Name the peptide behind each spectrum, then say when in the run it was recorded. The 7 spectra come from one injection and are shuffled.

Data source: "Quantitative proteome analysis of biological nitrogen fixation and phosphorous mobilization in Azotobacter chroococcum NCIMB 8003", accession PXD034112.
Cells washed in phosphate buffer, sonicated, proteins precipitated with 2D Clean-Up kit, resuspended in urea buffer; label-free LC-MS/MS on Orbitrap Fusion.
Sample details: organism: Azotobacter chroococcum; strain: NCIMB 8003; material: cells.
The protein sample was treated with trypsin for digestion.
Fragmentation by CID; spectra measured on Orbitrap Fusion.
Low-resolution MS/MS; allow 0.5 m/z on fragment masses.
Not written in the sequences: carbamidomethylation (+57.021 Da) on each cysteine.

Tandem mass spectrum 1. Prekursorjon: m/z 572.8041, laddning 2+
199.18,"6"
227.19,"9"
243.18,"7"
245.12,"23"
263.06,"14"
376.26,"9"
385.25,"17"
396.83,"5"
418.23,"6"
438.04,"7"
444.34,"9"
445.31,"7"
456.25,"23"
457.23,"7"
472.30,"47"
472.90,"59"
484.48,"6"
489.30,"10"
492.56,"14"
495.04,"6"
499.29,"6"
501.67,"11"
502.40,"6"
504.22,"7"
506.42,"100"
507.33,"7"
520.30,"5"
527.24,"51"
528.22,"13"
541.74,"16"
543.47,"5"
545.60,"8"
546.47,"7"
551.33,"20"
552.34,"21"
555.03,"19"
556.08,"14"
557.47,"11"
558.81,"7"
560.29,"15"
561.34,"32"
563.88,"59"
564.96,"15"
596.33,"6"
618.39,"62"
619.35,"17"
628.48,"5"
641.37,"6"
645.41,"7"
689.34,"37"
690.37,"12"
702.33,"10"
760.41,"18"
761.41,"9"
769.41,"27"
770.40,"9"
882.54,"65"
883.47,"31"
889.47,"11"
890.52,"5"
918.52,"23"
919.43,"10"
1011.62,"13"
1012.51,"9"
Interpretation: AAIEAAGGKIED
Estimated probability: 99%
Assignments:
199.18,"6" ?
227.19,"9" ?
243.18,"7" ?
245.12,"23" y2-H2O
263.06,"14" y2
376.26,"9" y3
385.25,"17" b4
396.83,"5" ?
418.23,"6" ?
438.04,"7" ?
444.34,"9" ?
445.31,"7" ?
456.25,"23" b5
457.23,"7" b5 13C
472.30,"47" ?
472.90,"59" ?
484.48,"6" ?
489.30,"10" ?
492.56,"14" ?
495.04,"6" ?
499.29,"6" a6
501.67,"11" y10^2
502.40,"6" ?
504.22,"7" y4
506.42,"100" b11^2
507.33,"7" ?
520.30,"5" ?
527.24,"51" b6
528.22,"13" b6 13C
541.74,"16" ?
543.47,"5" ?
545.60,"8" ?
546.47,"7" ?
551.33,"20" ?
552.34,"21" ?
555.03,"19" ?
556.08,"14" ?
557.47,"11" ?
558.81,"7" ?
560.29,"15" ?
561.34,"32" y5
563.88,"59" parent-H2O^2
564.96,"15" ?
596.33,"6" ?
618.39,"62" y6
619.35,"17" y6 13C
628.48,"5" ?
641.37,"6" b8
645.41,"7" ?
689.34,"37" y7
690.37,"12" y7 13C
702.33,"10" ?
760.41,"18" y8
761.41,"9" y8 13C
769.41,"27" b9
770.40,"9" b9 13C
882.54,"65" b10
883.47,"31" b10 13C
889.47,"11" y9
890.52,"5" y9 13C
918.52,"23" ?
919.43,"10" ?
1011.62,"13" b11
1012.51,"9" b11 13C
Retention time: 35.8 min

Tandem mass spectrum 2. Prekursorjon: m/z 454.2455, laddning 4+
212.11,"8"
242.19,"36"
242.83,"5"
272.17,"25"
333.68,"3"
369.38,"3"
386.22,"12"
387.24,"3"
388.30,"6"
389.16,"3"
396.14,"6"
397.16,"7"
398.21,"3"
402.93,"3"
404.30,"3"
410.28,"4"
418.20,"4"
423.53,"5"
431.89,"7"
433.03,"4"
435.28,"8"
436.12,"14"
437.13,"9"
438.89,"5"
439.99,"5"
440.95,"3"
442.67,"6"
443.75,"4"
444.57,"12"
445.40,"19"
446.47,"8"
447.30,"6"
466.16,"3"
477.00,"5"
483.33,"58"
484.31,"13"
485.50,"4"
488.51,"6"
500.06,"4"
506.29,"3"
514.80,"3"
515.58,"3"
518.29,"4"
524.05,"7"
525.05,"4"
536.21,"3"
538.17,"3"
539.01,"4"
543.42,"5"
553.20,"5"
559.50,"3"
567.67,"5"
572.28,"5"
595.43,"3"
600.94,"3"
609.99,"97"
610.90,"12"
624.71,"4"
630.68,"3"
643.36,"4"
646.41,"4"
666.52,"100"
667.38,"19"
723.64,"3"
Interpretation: SVRFDSFHEILPNPR
Estimated probability: 99%
Assignments:
212.11,"8" ?
242.19,"36" y4^2
242.83,"5" ?
272.17,"25" y2
333.68,"3" ?
369.38,"3" ?
386.22,"12" y3
387.24,"3" y3 13C
388.30,"6" ?
389.16,"3" ?
396.14,"6" ?
397.16,"7" ?
398.21,"3" ?
402.93,"3" ?
404.30,"3" ?
410.28,"4" ?
418.20,"4" ?
423.53,"5" ?
431.89,"7" ?
433.03,"4" ?
435.28,"8" ?
436.12,"14" ?
437.13,"9" ?
438.89,"5" ?
439.99,"5" ?
440.95,"3" ?
442.67,"6" ?
443.75,"4" ?
444.57,"12" b11^3
445.40,"19" ?
446.47,"8" ?
447.30,"6" ?
466.16,"3" ?
477.00,"5" ?
483.33,"58" y4
484.31,"13" y4 13C
485.50,"4" ?
488.51,"6" ?
500.06,"4" ?
506.29,"3" ?
514.80,"3" ?
515.58,"3" ?
518.29,"4" ?
524.05,"7" ?
525.05,"4" ?
536.21,"3" ?
538.17,"3" ?
539.01,"4" ?
543.42,"5" ?
553.20,"5" ?
559.50,"3" ?
567.67,"5" ?
572.28,"5" ?
595.43,"3" ?
600.94,"3" ?
609.99,"97" b10^2
610.90,"12" ?
624.71,"4" ?
630.68,"3" ?
643.36,"4" ?
646.41,"4" ?
666.52,"100" b11^2
667.38,"19" ?
723.64,"3" ?
Retention time: 52.9 min

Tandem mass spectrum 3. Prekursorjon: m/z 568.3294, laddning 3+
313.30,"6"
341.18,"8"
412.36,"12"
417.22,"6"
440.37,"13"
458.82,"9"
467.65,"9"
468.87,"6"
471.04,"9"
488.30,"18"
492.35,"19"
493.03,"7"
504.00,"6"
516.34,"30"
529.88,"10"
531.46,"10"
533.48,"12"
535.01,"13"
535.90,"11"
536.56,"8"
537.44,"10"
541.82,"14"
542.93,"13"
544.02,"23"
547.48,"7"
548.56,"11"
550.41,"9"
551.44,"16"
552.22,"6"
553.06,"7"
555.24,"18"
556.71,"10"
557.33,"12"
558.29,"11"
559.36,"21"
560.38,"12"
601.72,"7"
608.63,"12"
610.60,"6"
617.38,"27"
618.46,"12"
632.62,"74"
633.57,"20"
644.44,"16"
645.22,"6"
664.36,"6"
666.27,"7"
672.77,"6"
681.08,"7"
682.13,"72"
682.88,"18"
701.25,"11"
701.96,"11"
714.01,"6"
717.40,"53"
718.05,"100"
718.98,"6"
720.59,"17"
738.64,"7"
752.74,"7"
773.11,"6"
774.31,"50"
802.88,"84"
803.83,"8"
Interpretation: VGLAVGHPELIEALER
Estimated probability: 99%
Assignments:
313.30,"6" ?
341.18,"8" b4
412.36,"12" ?
417.22,"6" y3
440.37,"13" b5
458.82,"9" ?
467.65,"9" ?
468.87,"6" ?
471.04,"9" ?
488.30,"18" y4
492.35,"19" ?
493.03,"7" ?
504.00,"6" ?
516.34,"30" y14^3
529.88,"10" ?
531.46,"10" ?
533.48,"12" ?
535.01,"13" ?
535.90,"11" ?
536.56,"8" ?
537.44,"10" ?
541.82,"14" ?
542.93,"13" ?
544.02,"23" b11^2
547.48,"7" ?
548.56,"11" ?
550.41,"9" ?
551.44,"16" ?
552.22,"6" ?
553.06,"7" ?
555.24,"18" ?
556.71,"10" ?
557.33,"12" ?
558.29,"11" ?
559.36,"21" ?
560.38,"12" ?
601.72,"7" ?
608.63,"12" b12^2
610.60,"6" ?
617.38,"27" y5
618.46,"12" y5 13C
632.62,"74" y11^2
633.57,"20" ?
644.44,"16" ?
645.22,"6" ?
664.36,"6" ?
666.27,"7" ?
672.77,"6" ?
681.08,"7" ?
682.13,"72" y12^2
682.88,"18" ?
701.25,"11" ?
701.96,"11" ?
714.01,"6" ?
717.40,"53" y13^2
718.05,"100" ?
718.98,"6" ?
720.59,"17" ?
738.64,"7" ?
752.74,"7" ?
773.11,"6" ?
774.31,"50" y14^2
802.88,"84" y15^2
803.83,"8" ?
Retention time: 62.4 min

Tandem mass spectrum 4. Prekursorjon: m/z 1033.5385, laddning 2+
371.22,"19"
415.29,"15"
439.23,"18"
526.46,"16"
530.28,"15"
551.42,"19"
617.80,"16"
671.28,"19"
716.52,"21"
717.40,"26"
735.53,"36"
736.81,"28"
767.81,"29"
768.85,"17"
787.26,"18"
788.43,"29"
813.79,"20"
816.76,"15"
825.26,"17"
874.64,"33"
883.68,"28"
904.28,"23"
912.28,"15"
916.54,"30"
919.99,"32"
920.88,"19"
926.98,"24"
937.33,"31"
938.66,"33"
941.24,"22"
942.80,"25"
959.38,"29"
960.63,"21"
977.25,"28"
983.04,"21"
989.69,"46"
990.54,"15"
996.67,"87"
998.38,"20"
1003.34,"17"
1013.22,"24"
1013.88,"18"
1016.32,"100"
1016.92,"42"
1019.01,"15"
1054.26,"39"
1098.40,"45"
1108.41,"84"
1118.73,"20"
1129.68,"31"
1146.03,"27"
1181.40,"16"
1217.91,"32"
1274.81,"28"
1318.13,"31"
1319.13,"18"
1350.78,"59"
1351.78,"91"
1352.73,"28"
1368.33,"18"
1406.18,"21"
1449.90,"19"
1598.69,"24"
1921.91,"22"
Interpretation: IEQVFVAGDGLSDQEFAIK
Estimated probability: 99%
Assignments:
371.22,"19" b3
415.29,"15" ?
439.23,"18" ?
526.46,"16" ?
530.28,"15" ?
551.42,"19" ?
617.80,"16" ?
671.28,"19" ?
716.52,"21" b6
717.40,"26" y6-H2O
735.53,"36" y6
736.81,"28" ?
767.81,"29" ?
768.85,"17" ?
787.26,"18" ?
788.43,"29" ?
813.79,"20" ?
816.76,"15" ?
825.26,"17" ?
874.64,"33" ?
883.68,"28" ?
904.28,"23" ?
912.28,"15" ?
916.54,"30" ?
919.99,"32" ?
920.88,"19" ?
926.98,"24" ?
937.33,"31" y8
938.66,"33" ?
941.24,"22" ?
942.80,"25" ?
959.38,"29" b9
960.63,"21" ?
977.25,"28" y18^2
983.04,"21" ?
989.69,"46" ?
990.54,"15" ?
996.67,"87" ?
998.38,"20" ?
1003.34,"17" ?
1013.22,"24" ?
1013.88,"18" ?
1016.32,"100" ?
1016.92,"42" ?
1019.01,"15" ?
1054.26,"39" ?
1098.40,"45" ?
1108.41,"84" ?
1118.73,"20" ?
1129.68,"31" b11
1146.03,"27" ?
1181.40,"16" ?
1217.91,"32" ?
1274.81,"28" ?
1318.13,"31" ?
1319.13,"18" ?
1350.78,"59" y13
1351.78,"91" ?
1352.73,"28" ?
1368.33,"18" ?
1406.18,"21" ?
1449.90,"19" y14
1598.69,"24" ?
1921.91,"22" ?
Retention time: 71.6 min

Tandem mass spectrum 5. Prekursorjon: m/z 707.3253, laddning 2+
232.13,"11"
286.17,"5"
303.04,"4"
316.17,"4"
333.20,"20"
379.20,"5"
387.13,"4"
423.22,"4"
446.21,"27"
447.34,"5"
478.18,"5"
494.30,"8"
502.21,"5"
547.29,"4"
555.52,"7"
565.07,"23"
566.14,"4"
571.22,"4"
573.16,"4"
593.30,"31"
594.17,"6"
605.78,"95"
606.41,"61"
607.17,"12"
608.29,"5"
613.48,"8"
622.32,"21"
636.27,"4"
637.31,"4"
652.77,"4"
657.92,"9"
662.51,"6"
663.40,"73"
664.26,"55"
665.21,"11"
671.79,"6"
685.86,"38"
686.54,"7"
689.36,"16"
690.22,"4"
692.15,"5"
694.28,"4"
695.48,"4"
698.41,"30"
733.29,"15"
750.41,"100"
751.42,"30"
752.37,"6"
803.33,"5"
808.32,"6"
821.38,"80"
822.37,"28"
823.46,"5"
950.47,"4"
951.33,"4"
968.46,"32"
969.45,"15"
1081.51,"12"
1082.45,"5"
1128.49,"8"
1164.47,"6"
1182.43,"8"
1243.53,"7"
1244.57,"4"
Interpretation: VADCFASGCLTGR
Estimated probability: 99%
Assignments:
232.13,"11" y2
286.17,"5" b3
303.04,"4" ?
316.17,"4" y3-NH3
333.20,"20" y3
379.20,"5" ?
387.13,"4" ?
423.22,"4" ?
446.21,"27" b4
447.34,"5" b4 13C
478.18,"5" ?
494.30,"8" ?
502.21,"5" ?
547.29,"4" ?
555.52,"7" ?
565.07,"23" y10^2
566.14,"4" ?
571.22,"4" ?
573.16,"4" ?
593.30,"31" b5
594.17,"6" b5 13C
605.78,"95" ?
606.41,"61" y5
607.17,"12" ?
608.29,"5" ?
613.48,"8" ?
622.32,"21" y11^2
636.27,"4" ?
637.31,"4" ?
652.77,"4" ?
657.92,"9" y12^2
662.51,"6" ?
663.40,"73" y6
664.26,"55" ?
665.21,"11" ?
671.79,"6" ?
685.86,"38" ?
686.54,"7" ?
689.36,"16" ?
690.22,"4" ?
692.15,"5" ?
694.28,"4" ?
695.48,"4" ?
698.41,"30" parent-H2O^2
733.29,"15" b7-H2O
750.41,"100" y7
751.42,"30" ?
752.37,"6" ?
803.33,"5" y8-H2O
808.32,"6" b8
821.38,"80" y8
822.37,"28" y8 13C
823.46,"5" ?
950.47,"4" ?
951.33,"4" ?
968.46,"32" y9
969.45,"15" y9 13C
1081.51,"12" b10
1082.45,"5" b10 13C
1128.49,"8" y10
1164.47,"6" b11-H2O
1182.43,"8" b11
1243.53,"7" y11
1244.57,"4" y11 13C
Retention time: 46.0 min

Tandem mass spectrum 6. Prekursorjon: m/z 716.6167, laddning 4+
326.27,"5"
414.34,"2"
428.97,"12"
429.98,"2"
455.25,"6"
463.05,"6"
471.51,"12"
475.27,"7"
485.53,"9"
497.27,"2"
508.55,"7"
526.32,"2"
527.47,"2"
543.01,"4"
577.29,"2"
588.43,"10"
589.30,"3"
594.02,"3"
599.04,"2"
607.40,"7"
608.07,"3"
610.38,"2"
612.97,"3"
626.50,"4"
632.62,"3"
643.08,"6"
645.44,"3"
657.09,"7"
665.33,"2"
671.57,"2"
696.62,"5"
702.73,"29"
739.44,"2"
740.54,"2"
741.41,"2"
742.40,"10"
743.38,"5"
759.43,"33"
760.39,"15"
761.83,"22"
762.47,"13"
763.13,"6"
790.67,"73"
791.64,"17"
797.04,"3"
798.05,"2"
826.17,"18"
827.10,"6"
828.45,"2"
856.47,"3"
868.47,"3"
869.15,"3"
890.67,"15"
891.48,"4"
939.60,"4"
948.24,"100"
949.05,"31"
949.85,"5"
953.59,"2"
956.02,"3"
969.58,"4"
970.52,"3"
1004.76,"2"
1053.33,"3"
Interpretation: IM(ox)DVLGNPIDEAGPIGEEERWTIHR
Estimated probability: 99%
Assignments:
326.27,"5" ?
414.34,"2" ?
428.97,"12" b8^2
429.98,"2" ?
455.25,"6" ?
463.05,"6" ?
471.51,"12" ?
475.27,"7" b4
485.53,"9" b9^2
497.27,"2" ?
508.55,"7" ?
526.32,"2" y4
527.47,"2" ?
543.01,"4" ?
577.29,"2" ?
588.43,"10" b5
589.30,"3" b5 13C
594.02,"3" ?
599.04,"2" ?
607.40,"7" ?
608.07,"3" ?
610.38,"2" ?
612.97,"3" ?
626.50,"4" ?
632.62,"3" ?
643.08,"6" ?
645.44,"3" b6
657.09,"7" ?
665.33,"2" ?
671.57,"2" ?
696.62,"5" ?
702.73,"29" y18^3
739.44,"2" ?
740.54,"2" ?
741.41,"2" b7-H2O
742.40,"10" b7-NH3
743.38,"5" b7-NH3 13C
759.43,"33" b7
760.39,"15" b7 13C
761.83,"22" y12^2
762.47,"13" ?
763.13,"6" ?
790.67,"73" y13^2
791.64,"17" ?
797.04,"3" ?
798.05,"2" ?
826.17,"18" y14^2
827.10,"6" ?
828.45,"2" ?
856.47,"3" b8
868.47,"3" y6
869.15,"3" ?
890.67,"15" y15^2
891.48,"4" ?
939.60,"4" ?
948.24,"100" y16^2
949.05,"31" ?
949.85,"5" ?
953.59,"2" ?
956.02,"3" ?
969.58,"4" b9
970.52,"3" b9 13C
1004.76,"2" ?
1053.33,"3" ?
Retention time: 65.0 min

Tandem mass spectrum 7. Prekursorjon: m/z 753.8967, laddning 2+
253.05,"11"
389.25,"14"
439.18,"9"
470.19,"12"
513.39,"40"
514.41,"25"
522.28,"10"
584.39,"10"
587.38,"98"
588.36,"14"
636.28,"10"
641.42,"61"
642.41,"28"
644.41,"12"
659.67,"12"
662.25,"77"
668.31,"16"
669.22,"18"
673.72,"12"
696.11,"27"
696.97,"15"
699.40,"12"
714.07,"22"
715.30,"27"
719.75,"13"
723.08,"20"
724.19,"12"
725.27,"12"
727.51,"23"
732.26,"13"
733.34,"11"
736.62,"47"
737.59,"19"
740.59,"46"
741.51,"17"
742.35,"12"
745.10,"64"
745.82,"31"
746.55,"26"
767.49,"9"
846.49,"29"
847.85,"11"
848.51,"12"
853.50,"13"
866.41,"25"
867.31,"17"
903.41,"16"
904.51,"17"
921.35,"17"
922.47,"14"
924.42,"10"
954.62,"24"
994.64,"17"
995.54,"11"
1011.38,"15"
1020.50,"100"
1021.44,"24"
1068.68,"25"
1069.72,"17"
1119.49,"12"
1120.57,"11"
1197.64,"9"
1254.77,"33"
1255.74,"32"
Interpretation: DHGEGGTLVGAPLAGR
Estimated probability: 99%
Assignments:
253.05,"11" b2
389.25,"14" ?
439.18,"9" b4
470.19,"12" ?
513.39,"40" y5
514.41,"25" ?
522.28,"10" ?
584.39,"10" y6
587.38,"98" ?
588.36,"14" ?
636.28,"10" b7-H2O
641.42,"61" y7
642.41,"28" y7 13C
644.41,"12" ?
659.67,"12" ?
662.25,"77" ?
668.31,"16" ?
669.22,"18" ?
673.72,"12" ?
696.11,"27" ?
696.97,"15" ?
699.40,"12" ?
714.07,"22" ?
715.30,"27" ?
719.75,"13" ?
723.08,"20" ?
724.19,"12" ?
725.27,"12" ?
727.51,"23" ?
732.26,"13" ?
733.34,"11" ?
736.62,"47" ?
737.59,"19" ?
740.59,"46" y8
741.51,"17" y8 13C
742.35,"12" ?
745.10,"64" parent-H2O^2
745.82,"31" parent-NH3^2
746.55,"26" ?
767.49,"9" b8
846.49,"29" ?
847.85,"11" ?
848.51,"12" b9-H2O
853.50,"13" y9
866.41,"25" b9
867.31,"17" b9 13C
903.41,"16" ?
904.51,"17" ?
921.35,"17" ?
922.47,"14" ?
924.42,"10" ?
954.62,"24" y10
994.64,"17" y11-NH3 or b11
995.54,"11" ?
1011.38,"15" ?
1020.50,"100" ?
1021.44,"24" ?
1068.68,"25" y12
1069.72,"17" y12 13C
1119.49,"12" ?
1120.57,"11" ?
1197.64,"9" y13
1254.77,"33" y14
1255.74,"32" y14 13C
Retention time: 43.1 min